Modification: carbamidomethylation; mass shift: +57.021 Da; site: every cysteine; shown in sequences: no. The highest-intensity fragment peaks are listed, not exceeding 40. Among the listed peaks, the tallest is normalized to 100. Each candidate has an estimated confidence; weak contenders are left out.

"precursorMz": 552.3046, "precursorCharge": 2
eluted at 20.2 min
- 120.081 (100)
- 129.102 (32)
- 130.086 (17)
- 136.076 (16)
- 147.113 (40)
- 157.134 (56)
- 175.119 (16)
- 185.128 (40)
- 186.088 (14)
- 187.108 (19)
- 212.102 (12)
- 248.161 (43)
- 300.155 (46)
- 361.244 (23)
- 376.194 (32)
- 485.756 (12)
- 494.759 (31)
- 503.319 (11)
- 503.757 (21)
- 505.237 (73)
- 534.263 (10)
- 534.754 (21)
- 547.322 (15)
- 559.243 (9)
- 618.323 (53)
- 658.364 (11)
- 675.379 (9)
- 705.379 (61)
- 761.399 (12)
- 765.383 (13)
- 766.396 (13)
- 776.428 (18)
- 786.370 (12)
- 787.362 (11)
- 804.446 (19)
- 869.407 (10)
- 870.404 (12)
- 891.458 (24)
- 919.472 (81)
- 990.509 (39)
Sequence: LADVSDAALTK
How sure: probable, 90%
Formula: C47H82N12O18
Precursor mass error: +6.9 ppm
Share of listed intensity explained: 48%
Bonds covered: 8 of 10
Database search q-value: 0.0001
Measured neutral mass: 1102.595 Da
Order taken from the database: S5-D6
Peak assignments: 129.102 is y1-H2O+; 130.086 is y1-NH3+; 147.113 is y1+; 157.134 is a2+; 185.128 is b2+; 187.108 is int. VS; 248.161 is y2+; 300.155 is b3+; 361.244 is y3+; 503.319 is y5+; 705.379 is y7+; 804.446 is y8+; 919.472 is y9+; 990.509 is y10+
Likely also present: ANLKDDETFIESNR (3+, m/z 551.27): 175.119 is y1+; 186.088 is b2+; 376.194 is y3+; 505.237 is y4+; 618.323 is y5+; 765.383 is y6+

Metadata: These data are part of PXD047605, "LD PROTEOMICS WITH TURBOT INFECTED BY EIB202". The sample material stems from Scophthalmus maximus. The sample: material: liver lipid droplets; time: 48 hours post-injection; treatment: PBS injection (control). Digested with trypsin. Instrument and fragmentation method: Q Exactive HF, HCD.